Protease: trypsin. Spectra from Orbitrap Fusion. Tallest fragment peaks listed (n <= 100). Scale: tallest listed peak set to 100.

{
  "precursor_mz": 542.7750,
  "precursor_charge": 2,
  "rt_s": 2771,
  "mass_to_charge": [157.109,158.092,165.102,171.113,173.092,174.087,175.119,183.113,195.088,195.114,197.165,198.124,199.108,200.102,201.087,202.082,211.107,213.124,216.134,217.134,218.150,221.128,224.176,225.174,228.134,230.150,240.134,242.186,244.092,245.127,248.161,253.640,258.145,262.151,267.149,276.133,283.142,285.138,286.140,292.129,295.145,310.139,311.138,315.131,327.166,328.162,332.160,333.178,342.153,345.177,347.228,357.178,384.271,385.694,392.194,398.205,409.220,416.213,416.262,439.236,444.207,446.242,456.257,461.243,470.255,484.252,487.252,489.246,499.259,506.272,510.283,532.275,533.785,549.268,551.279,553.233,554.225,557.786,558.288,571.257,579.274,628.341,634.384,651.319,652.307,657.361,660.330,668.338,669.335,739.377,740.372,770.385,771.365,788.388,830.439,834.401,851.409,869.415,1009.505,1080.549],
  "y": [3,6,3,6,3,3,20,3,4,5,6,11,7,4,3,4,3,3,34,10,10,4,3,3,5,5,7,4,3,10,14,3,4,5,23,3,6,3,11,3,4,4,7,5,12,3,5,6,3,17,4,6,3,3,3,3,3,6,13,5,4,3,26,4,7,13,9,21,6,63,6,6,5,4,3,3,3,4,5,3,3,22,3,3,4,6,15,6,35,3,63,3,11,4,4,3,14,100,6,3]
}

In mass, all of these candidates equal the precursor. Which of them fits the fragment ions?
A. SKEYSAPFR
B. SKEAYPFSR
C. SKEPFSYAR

(B)
Ion types: b and y; matched: 6 for A, 13 for B and 7 for C.

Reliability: high
Peak identities: 869.415 y7 | 740.372 y6 | 506.272 y4 | 669.335 y5 | 216.134 b2 | 489.246 y4-17 | 175.119 y1 | 345.177 b3 | 851.409 y7-18 | 327.166 b3-18 | 198.124 b2-18 | 245.127 y2-17 | 240.134 KE-18 internal | 199.108 b2-17 | 158.092 y1-17 | 416.213 b4 | 499.259 y8^2 | 230.150 KE-28 internal | 262.151 y2 | 332.160 AYP internal | 258.145 KE internal | 652.307 y5-17 | 392.194 y3-17 | 409.220 y3 | 551.279 a5 | 201.087 EA internal | 579.274 b5 | 157.109 y1-18 | 651.319 y5-18 | 253.640 y4^2 | 398.205 b4-18 | 173.092 EA-28 internal
Another precursor seems to contribute: FFQGAAQDAK, 2+, precursor 541.77. Ions: 218.150 y2 | 295.145 b2 | 333.178 y3 | 532.275 y5 | 660.330 y7 | 788.388 y8